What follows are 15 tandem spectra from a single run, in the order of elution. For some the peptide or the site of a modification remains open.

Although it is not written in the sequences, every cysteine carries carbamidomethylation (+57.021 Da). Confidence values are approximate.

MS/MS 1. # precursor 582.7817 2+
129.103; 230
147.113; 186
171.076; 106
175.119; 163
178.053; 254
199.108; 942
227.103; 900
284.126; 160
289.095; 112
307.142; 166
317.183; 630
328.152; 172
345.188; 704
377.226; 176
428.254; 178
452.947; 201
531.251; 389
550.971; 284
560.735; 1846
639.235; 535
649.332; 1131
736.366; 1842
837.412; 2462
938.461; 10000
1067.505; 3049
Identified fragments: 147.113 = y1 +K, 649.332 = y5, 736.366 = y6 +S, 837.412 = y7 +T, 938.461 = y8 +T, 1067.505 = y9 +E, 227.103 = b2 +PE, 328.152 = b3 +T, 129.103 = y1-H2O, 199.108 = a2, 289.095 = int CQ
Assignment: PETTSTCQLK
Assignment confidence: almost certain
Next best: none in contention
Modifications: only the fixed ones
Monoisotopic mass: 1163.5492 Da
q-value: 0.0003
Organism: Homo sapiens
Observed mass: 1163.549 Da

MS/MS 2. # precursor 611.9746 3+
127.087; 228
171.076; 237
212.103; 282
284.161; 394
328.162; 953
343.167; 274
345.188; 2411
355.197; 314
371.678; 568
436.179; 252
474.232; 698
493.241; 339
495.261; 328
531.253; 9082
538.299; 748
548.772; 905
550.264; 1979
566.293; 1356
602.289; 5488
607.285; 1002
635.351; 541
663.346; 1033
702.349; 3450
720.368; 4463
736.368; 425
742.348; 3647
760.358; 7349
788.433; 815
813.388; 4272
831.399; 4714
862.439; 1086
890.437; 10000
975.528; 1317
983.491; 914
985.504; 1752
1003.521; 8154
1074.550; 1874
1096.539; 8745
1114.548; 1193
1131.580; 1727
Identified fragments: 345.188 = y3 +P[Oxidation]GR, 474.232 = y4 +E, 531.253 = y5 +G, 602.289 = y6 +A, 760.358 = y8 +GT, 831.399 = y9 +A, 1114.548 = y12 +P[Oxidation]GL, 550.264 = b6, 607.285 = b7 +G, 720.368 = b8 +L, 890.437 = b10 +P[Oxidation]G, 1003.521 = b11 +L, 1074.550 = b12 +A, 1131.580 = b13 +G, 328.162 = y3-NH3, 343.167 = y7-H2O++, 742.348 = y8-H2O, 371.678 = y8-H2O++, 813.388 = y9-H2O, 983.491 = y11-H2O, 1096.539 = y12-H2O, 548.772 = y12-H2O++, 985.504 = b11-H2O, 127.087 = a2, 862.439 = a10, 975.528 = a11, 171.076 = int P[Oxidation]G, 284.161 = int GLP[Oxidation], 355.197 = int P[Oxidation]GLA, 493.241 = int PP[Oxidation]GPQ, 566.293 = int P[Oxidation]GPQGL
Assignment: GPP[Oxidation]GPQGLP[Oxidation]GLAGTAGEP[Oxidation]GR
Assignment confidence: about even
Next best: GP[Oxidation]PGPQGLP[Oxidation]GLAGTAGEP[Oxidation]GR, less likely
Observed mass: 1832.902 Da

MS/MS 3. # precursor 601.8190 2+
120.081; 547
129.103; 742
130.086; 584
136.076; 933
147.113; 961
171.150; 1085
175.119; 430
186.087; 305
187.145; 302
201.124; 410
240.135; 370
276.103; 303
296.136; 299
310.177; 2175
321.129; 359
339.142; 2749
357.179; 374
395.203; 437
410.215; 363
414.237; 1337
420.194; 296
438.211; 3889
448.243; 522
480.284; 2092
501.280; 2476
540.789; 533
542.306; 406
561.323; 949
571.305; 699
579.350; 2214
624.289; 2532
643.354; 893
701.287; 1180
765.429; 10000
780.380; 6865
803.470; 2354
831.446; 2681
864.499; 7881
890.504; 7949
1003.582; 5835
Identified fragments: 147.113 = y1 +K, 310.177 = y2 +Y, 480.284 = y4 +GL, 579.350 = y5 +V, 765.429 = y6 +W, 864.499 = y7 +V, 501.280 = y8++ +H, 339.142 = b3 +[Carbamyl]-GTH, 438.211 = b4 +V, 624.289 = b5 +W, 780.380 = b7 +VG, 129.103 = y1-H2O, 130.086 = y1-NH3, 321.129 = b3-H2O, 410.215 = a4, 136.076 = immonium Y
Assignment: [Carbamyl]-GTHVWVGLYK
Assignment confidence: more likely than not
Next best: none in contention
Observed mass: 1201.623 Da

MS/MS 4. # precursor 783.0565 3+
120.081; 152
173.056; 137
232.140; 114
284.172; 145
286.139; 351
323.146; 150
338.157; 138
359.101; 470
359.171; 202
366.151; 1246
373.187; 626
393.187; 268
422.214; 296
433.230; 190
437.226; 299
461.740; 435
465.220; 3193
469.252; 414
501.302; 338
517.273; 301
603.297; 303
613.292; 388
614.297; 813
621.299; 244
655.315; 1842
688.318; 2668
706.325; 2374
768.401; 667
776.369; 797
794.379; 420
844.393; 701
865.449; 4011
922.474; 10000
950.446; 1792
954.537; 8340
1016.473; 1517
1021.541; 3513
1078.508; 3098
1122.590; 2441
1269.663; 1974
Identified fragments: 284.172 = y2 +HK, 469.252 = y5 +GGA, 655.315 = y7 +GE, 768.401 = y8 +L, 865.449 = y9 +P, 433.230 = y9++, 922.474 = y10 +G, 461.740 = y10++, 1021.541 = y11 +V, 1122.590 = y12 +T, 1269.663 = y13 +F, 366.151 = b3 +[Carbamyl]-GQH, 465.220 = b4 +V, 706.325 = b7 +PGS, 950.446 = b9 +PF, 1078.508 = b10 +Q, 613.292 = b11++ +F, 688.318 = b7-H2O, 393.187 = b8-H2O++, 338.157 = a3, 437.226 = a4, 323.146 = int GGAH, 373.187 = int PFQ, 614.297 = int PGSPFQ, 621.299 = int PFQFT, 120.081 = immonium F
Assignment: [Carbamyl]-GQHVPGSPFQFTVGPLGEGGAHK
Assignment confidence: highly likely
Next best: none in contention
Modifications: carbamylation on the N-terminus
Monoisotopic mass: 2346.1505 Da
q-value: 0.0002
Observed mass: 2346.148 Da

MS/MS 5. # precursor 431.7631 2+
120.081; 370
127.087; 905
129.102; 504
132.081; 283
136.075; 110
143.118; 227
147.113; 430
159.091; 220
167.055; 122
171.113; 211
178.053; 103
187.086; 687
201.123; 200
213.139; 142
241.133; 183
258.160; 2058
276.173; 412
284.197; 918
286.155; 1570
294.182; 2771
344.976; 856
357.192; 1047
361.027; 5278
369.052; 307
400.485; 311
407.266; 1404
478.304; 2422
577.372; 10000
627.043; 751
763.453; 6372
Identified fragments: 147.113 = y1 +K, 294.182 = y2 +F, 407.266 = y3 +L, 478.304 = y4 +A, 577.372 = y5 +V, 763.453 = y6 +W, 286.155 = b2 +VW, 129.102 = y1-H2O, 276.173 = y2-H2O, 258.160 = a2, 143.118 = int VA-CO, 171.113 = int VA, 284.197 = int VAL, 357.192 = int WVA, 120.081 = immonium F, 159.091 = immonium W
Assignment: VWVALFK
Assignment confidence: almost certain
Next best: none in contention
Modifications: none
Monoisotopic mass: 861.5113 Da
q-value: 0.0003
Organism: Homo sapiens
Observed mass: 861.512 Da
Peptide ends: one end was not made by the enzyme

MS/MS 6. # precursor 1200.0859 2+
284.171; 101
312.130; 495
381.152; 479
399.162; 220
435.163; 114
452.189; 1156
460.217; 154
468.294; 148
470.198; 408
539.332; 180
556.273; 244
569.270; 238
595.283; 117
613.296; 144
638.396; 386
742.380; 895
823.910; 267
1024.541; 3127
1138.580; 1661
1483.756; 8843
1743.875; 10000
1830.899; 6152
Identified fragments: 284.171 = y2 +HK, 468.294 = y4 +AL, 539.332 = y5 +A, 638.396 = y6 +V, 1024.541 = y10, 1138.580 = y11 +N, 1483.756 = y14 +PTF, 742.380 = y14++, 823.910 = y15++ +Y, 1743.875 = y16 +P, 1830.899 = y17 +S, 312.130 = b4, 399.162 = b5 +S, 470.198 = b6 +A, 569.270 = b7 +V, 381.152 = b5-H2O, 452.189 = b6-H2O, 460.217 = int PTFN
Assignment: [Carbamyl]-GGPGSAVSPYPTFNPSSDVAALHK
Assignment confidence: highly likely
Next best: none in contention
Modifications: carbamylation on the N-terminus
Monoisotopic mass: 2398.1553 Da
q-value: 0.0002
Organism: Homo sapiens
Observed mass: 2398.157 Da

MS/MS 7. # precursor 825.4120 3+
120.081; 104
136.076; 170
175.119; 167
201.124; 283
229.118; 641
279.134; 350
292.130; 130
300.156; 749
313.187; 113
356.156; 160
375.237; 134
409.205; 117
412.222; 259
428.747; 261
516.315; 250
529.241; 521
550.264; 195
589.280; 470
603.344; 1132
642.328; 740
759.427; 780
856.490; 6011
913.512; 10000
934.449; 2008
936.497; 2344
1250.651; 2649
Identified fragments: 175.119 = y1 +R, 516.315 = y4 +IVE, 603.344 = y5 +S, 856.490 = y8 +PGV, 428.747 = y8++, 913.512 = y9 +G, 229.118 = b2 +LD, 529.241 = b4 +HY, 642.328 = b5 +L, 201.124 = a2, 136.076 = immonium Y
Assignment: LDHYLYEAEEANLGPGVSIVER
Assignment confidence: highly likely
Next best: none in contention
Modifications: none
Monoisotopic mass: 2473.2125 Da
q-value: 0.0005
Organism: Homo sapiens
Observed mass: 2473.214 Da
Peptide ends: one end was not made by the enzyme

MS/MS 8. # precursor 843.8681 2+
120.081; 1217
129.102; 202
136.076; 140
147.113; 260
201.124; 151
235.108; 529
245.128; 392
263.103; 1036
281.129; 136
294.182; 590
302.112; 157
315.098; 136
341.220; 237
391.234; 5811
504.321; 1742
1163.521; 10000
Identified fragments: 147.113 = y1 +K, 294.182 = y2 +F, 391.234 = y3 +P, 504.321 = y4 +L, 1163.521 = y10, 263.103 = b2 +FD, 129.102 = y1-H2O, 235.108 = a2, 245.128 = int PF, 120.081 = immonium F
Assignment: FDFNGNDEEDLPFK
Assignment confidence: highly likely
Next best: none in contention
Modifications: none
Monoisotopic mass: 1685.7209 Da
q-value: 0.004
Organism: Homo sapiens
Observed mass: 1685.722 Da
Peptide ends: one end was not made by the enzyme

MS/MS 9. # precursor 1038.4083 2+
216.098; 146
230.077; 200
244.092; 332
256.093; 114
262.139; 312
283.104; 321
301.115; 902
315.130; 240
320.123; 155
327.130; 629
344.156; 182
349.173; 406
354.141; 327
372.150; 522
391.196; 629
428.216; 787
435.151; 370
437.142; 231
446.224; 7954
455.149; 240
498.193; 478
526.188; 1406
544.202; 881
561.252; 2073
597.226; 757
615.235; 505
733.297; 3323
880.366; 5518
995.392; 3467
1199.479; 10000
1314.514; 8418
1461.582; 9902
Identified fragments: 262.139 = y2 +DK, 349.173 = y3 +S, 446.224 = y4 +P, 561.252 = y5 +D, 733.297 = y7 +GD, 880.366 = y8 +F, 995.392 = y9 +D, 1199.479 = y11 +GF, 1314.514 = y12 +D, 1461.582 = y13 +F, 301.115 = b4, 372.150 = b5 +A, 544.202 = b7 +GD, 615.235 = b8 +A, 428.216 = y4-H2O, 283.104 = b4-H2O, 354.141 = b5-H2O, 526.188 = b7-H2O, 597.226 = b8-H2O, 344.156 = a5, 230.077 = int GGD, 244.092 = int GDA, 315.130 = int AGDA, 320.123 = int FDG, 435.151 = int DGFD
Assignment: AGGDAGDAFDGFDFGDDPSDK
Assignment confidence: almost certain
Next best: none in contention
Modifications: none
Monoisotopic mass: 2074.8028 Da
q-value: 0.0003
Organism: Homo sapiens
Observed mass: 2074.802 Da
Peptide ends: one end was not made by the enzyme

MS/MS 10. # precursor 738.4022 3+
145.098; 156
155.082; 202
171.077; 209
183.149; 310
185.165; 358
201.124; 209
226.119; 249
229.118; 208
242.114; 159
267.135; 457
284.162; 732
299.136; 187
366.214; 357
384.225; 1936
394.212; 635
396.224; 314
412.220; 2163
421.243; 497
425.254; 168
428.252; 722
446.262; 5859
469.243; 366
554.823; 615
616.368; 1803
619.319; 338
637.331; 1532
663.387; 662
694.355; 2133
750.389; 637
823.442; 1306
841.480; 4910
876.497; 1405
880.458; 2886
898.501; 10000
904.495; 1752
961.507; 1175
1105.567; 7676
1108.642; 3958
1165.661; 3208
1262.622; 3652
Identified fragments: 841.480 = y8, 421.243 = y8++, 898.501 = y9 +G, 1108.642 = y11 +PI, 554.823 = y11++, 1165.661 = y12 +G, 155.082 = b2 +GP, 242.114 = b3 +S, 299.136 = b4 +G, 412.220 = b5 +I, 880.458 = b10, 1105.567 = b13 +PAG, 394.212 = b5-H2O, 384.225 = a5, 171.077 = int P[Oxidation]G, 226.119 = int GPA, 284.162 = int GIP[Oxidation], 396.224 = int LQGP, 469.243 = int P[Oxidation]GLQG
Assignment: GPSGIP[Oxidation]GLQGPAGPIGP[Oxidation]QGLP[Oxidation]GLK
Assignment confidence: less likely
Next best: none in contention
Observed mass: 2212.185 Da

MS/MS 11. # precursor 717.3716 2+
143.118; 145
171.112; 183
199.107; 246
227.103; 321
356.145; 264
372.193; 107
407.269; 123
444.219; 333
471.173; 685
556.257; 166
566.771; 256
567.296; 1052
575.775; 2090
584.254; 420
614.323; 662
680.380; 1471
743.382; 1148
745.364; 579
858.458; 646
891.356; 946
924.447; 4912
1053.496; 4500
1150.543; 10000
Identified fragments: 407.269 = y3 +FIK, 567.296 = y4 +C, 680.380 = y5 +I, 924.447 = y7 +ED, 1053.496 = y8 +E, 1150.543 = y9 +P, 575.775 = y9++, 171.112 = b2 +GL, 566.771 = y9-H2O++, 143.118 = a2, 199.107 = int PE-CO, 227.103 = int PE, 356.145 = int PEE, 471.173 = int PEED, 584.254 = int PEEDI
Assignment: GLIPEEDICFIK
Assignment confidence: almost certain
Next best: none in contention
Modifications: only the fixed ones
Monoisotopic mass: 1432.7272 Da
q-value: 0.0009
Organism: Homo sapiens
Observed mass: 1432.729 Da
Peptide ends: one end was not made by the enzyme

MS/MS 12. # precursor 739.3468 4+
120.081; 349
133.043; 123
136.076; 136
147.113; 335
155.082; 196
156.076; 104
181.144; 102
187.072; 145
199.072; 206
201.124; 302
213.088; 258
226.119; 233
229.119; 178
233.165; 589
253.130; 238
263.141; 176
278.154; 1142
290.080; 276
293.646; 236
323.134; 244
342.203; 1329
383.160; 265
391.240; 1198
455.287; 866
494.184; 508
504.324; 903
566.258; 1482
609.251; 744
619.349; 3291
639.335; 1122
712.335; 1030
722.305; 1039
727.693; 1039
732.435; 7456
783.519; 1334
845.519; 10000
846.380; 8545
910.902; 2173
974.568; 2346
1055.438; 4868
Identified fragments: 147.113 = y1 +K, 278.154 = y2 +M, 391.240 = y3 +I, 504.324 = y4 +I, 619.349 = y5 +D, 732.435 = y6 +L, 845.519 = y7 +I, 974.568 = y8 +E, 155.082 = b2 +GP, 566.258 = b6, 846.380 = b18++, 910.902 = b19++ +E, 1055.438 = b21++ +CE, 323.134 = b4-H2O, 187.072 = int EG, 201.124 = int LD-CO, 213.088 = int PD, 226.119 = int PQ, 229.119 = int LD, 290.080 = int EC, 342.203 = int ILD, 383.160 = int P[Oxidation]GPD, 455.287 = int ILDI, 609.251 = int PP[Oxidation]GPDE, 133.043 = immonium C(cam)
Assignment: GPEGPQGPP[Oxidation]GHQGPP[Oxidation]GPDECEILDIIMK
Assignment confidence: less likely
Next best: none in contention
Observed mass: 2953.358 Da

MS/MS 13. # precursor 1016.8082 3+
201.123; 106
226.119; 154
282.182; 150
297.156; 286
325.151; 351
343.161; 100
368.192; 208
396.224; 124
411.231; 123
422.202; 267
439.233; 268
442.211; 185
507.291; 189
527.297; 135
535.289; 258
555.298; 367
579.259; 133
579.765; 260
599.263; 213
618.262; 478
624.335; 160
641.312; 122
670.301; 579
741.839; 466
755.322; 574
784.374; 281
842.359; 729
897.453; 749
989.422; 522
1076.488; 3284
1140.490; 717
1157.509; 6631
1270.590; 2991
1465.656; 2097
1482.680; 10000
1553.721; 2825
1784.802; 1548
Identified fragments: 618.262 = y6, 755.322 = y7 +H, 842.359 = y8 +S, 989.422 = y9 +F, 1157.509 = y11 +PA, 579.259 = y11++, 1270.590 = y12 +L, 1482.680 = y14 +PD, 741.839 = y14++, 1553.721 = y15 +A, 1784.802 = y17 +AC, 1076.488 = y21++, 343.161 = b3 +EVN, 624.335 = b6 +PLA, 784.374 = b7 +C, 897.453 = b8 +L, 1140.490 = y11-NH3, 1465.656 = y14-NH3, 325.151 = b3-H2O, 422.202 = b4-H2O, 535.289 = b5-H2O, 201.123 = a2, 226.119 = int PQ, 282.182 = int PLA, 297.156 = int PQA, 368.192 = int PQAA, 396.224 = int NPLA, 439.233 = int PQAAA, 442.211 = int PLAC, 555.298 = int PLACL, 599.263 = int PQAAAC
Assignment: EVNPLACLPQAAACAPDLPAFSHGGFSHN
Assignment confidence: highly likely
Next best: none in contention
Modifications: only the fixed ones
Monoisotopic mass: 3047.4018 Da
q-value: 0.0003
Organism: Homo sapiens
Observed mass: 3047.403 Da
Peptide ends: one end was not made by the enzyme

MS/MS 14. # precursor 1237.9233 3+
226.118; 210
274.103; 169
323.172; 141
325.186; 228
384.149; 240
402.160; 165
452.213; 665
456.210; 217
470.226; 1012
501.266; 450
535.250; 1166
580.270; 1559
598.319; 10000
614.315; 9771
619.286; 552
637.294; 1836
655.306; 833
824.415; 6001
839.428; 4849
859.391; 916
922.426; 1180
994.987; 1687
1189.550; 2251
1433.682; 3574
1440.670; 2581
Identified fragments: 501.266 = y4, 598.319 = y5 +P, 839.428 = y7 +P[Oxidation]Q, 274.103 = b3 +TGD, 402.160 = b5 +AG, 655.306 = b8 +PVG, 922.426 = b11 +PP[Oxidation]G, 1189.550 = b14 +P[Oxidation]PG, 1440.670 = b17 +PPG, 384.149 = b5-H2O, 580.270 = b7-H2O, 637.294 = b8-H2O, 226.118 = int QP, 323.172 = int QPP, 325.186 = int AGPV, 452.213 = int PPQE, 535.250 = int PP[Oxidation]GP[Oxidation]PG
Assignment: TGDAGPVGPP[Oxidation]GP[Oxidation]PGPPGP[Oxidation]PGPPSAGFDFSFLP[Oxidation]QPPQEK
Assignment confidence: less likely
Next best: TGDAGPVGP[Oxidation]PGPP[Oxidation]GPPGP[Oxidation]PGPPSAGFDFSFLP[Oxidation]QPPQEK, less likely; TGDAGPVGP[Oxidation]PGP[Oxidation]PGPPGPP[Oxidation]GPPSAGFDFSFLP[Oxidation]QPPQEK, less likely
Observed mass: 3710.748 Da

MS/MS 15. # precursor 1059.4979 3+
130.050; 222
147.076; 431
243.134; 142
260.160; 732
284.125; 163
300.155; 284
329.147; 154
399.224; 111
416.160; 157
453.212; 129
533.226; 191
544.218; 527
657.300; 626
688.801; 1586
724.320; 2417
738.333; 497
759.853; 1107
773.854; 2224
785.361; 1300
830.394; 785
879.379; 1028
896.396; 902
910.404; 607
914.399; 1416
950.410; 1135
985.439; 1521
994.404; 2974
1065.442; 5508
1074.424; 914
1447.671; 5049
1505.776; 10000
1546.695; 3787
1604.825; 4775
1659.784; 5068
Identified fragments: 147.076 = y1 +Q, 260.160 = y2 +L, 284.125 = b3 +APD, 879.379 = b9, 950.410 = b10 +A, 1065.442 = b11 +D, 533.226 = b11++, 724.320 = b15++, 1546.695 = b16 +V, 773.854 = b16++, 1659.784 = b17 +L, 830.394 = b17++, 910.404 = b18++ +C, 130.050 = y1-NH3, 243.134 = y2-NH3, 329.147 = int QEA, 416.160 = int CPTG, 544.218 = int PTGCQ, 657.300 = int PTGCQL
Assignment: APDAGGCLHADPDLGVLCPTGCQLQEALLQ
Assignment confidence: highly likely
Next best: none in contention
Modifications: only the fixed ones
Monoisotopic mass: 3175.4737 Da
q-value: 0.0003
Organism: Homo sapiens
Observed mass: 3175.472 Da
Peptide ends: one end was not made by the enzyme

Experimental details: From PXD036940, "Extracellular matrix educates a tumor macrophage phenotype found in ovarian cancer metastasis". Organism: Homo sapiens. The study asks whether the tumor extracellular matrix directly educates tumor-associated macrophage phenotypes in ovarian cancer omental metastasis. Patient metastatic tissues were decellularized, and their ECM composition was profiled by ECM-focused proteomics; these profiles were grouped into ECM composition groups and related to disease score and immune cell counts. Monocytes were then cultured on the decellularized tissues. The sample: clinical group: ovarian cancer metastasis; extract: ECM enrichment, urea solubilization, trypsin digest. Protease for the digest: trypsin. MS used: Q Exactive.